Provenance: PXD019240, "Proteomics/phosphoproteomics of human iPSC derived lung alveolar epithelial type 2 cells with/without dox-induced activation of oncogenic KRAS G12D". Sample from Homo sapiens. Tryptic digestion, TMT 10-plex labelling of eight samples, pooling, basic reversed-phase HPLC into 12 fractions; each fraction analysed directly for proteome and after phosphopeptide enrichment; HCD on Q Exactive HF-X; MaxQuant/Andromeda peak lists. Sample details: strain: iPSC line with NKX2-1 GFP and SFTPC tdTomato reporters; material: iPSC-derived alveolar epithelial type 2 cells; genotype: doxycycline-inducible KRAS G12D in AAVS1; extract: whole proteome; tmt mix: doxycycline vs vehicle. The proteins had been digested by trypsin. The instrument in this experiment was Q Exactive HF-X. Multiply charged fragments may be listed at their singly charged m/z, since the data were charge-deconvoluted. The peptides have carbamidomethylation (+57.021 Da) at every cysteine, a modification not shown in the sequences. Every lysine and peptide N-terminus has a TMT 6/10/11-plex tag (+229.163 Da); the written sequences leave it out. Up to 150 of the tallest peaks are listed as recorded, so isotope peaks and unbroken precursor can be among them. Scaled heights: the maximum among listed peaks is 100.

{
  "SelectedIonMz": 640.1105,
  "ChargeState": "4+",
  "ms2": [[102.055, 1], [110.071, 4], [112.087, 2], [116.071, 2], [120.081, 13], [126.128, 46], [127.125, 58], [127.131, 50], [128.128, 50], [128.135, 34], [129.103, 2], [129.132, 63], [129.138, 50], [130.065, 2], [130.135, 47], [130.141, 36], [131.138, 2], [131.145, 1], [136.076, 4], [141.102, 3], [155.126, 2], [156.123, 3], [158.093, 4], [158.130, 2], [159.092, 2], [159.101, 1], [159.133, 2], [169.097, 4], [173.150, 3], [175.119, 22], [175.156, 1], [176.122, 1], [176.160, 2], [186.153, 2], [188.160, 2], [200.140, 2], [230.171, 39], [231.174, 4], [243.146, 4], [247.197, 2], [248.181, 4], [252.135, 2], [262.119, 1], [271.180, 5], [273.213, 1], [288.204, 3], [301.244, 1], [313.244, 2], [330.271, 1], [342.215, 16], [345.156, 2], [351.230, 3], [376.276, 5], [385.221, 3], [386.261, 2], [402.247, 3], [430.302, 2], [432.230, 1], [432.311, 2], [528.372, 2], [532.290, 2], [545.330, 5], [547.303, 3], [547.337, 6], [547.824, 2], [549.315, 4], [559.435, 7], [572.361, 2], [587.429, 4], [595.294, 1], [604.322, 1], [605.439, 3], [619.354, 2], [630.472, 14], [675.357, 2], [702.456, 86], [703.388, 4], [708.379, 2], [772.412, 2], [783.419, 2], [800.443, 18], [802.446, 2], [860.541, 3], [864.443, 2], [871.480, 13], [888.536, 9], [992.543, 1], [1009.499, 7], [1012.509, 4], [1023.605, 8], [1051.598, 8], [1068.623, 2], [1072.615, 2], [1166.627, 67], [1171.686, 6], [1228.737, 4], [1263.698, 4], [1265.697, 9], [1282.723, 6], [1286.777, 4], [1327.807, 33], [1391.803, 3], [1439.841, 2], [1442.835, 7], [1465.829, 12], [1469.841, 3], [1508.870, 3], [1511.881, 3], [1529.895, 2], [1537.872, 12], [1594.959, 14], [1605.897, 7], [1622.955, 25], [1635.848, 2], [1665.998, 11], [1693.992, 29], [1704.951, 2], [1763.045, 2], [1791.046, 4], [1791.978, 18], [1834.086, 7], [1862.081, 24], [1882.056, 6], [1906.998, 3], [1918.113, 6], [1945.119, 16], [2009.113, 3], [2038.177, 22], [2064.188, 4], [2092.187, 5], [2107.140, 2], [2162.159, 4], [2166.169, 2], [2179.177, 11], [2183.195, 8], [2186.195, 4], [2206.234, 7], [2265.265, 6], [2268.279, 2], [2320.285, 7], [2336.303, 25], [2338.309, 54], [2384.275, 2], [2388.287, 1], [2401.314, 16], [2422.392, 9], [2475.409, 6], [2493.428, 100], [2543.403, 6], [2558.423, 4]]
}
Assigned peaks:
112.087	imm. R-NH3
120.081	imm. F
126.128	tag reporter
127.125	tag reporter
127.131	tag reporter
128.128	tag reporter
128.135	tag reporter
129.132	tag reporter
129.138	tag reporter
130.135	tag reporter
130.141	tag reporter
131.138	tag reporter
131.145	tag reporter
136.076	imm. Y
158.093	y1-NH3
159.092	imm. W
175.119	y1
176.122	y1 isotope
230.171	whole tag
231.174	whole tag isotope
271.180	y2-NH3
288.204	y2
385.221	y3-NH3
402.247	y3
528.372	internal VKA
532.290	y4-NH3
549.315	y4
559.435	a1
572.361	internal DVK
587.429	b1
702.456	b2
703.388	y6-CH4SO
800.443	y7-CH4SO
860.541	a3
864.443	y7
871.480	y8-CH4SO
888.536	b3
1023.605	a4
1051.598	b4
1166.627	b5
1228.737	y9-CH4SO
1265.697	b6
1327.807	y10-CH4SO
1391.803	y10
1442.835	y11-CH4SO
1594.959	a7
1605.897	y12-CH4SO
1622.955	b7
1665.998	a8
1693.992	b8
1763.045	a9
1791.046	b9
1791.978	y13-CH4SO
1834.086	a10
1862.081	b10
1906.998	y14-CH4SO
1945.119	b11-CH4SO
2009.113	b11
2092.187	b12-CH4SO
2206.234	b13-CH4SO
Best candidate: KDWYDVKAPAM(ox)FNIR
Est. probability: 0.99
Bond coverage: 14 of 14; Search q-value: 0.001; Protein match: Small ribosomal subunit protein eS1 (RPS3A, P61247); Position in protein: 28-42; Taxon: Homo sapiens; Neutral mass: 2556.413 Da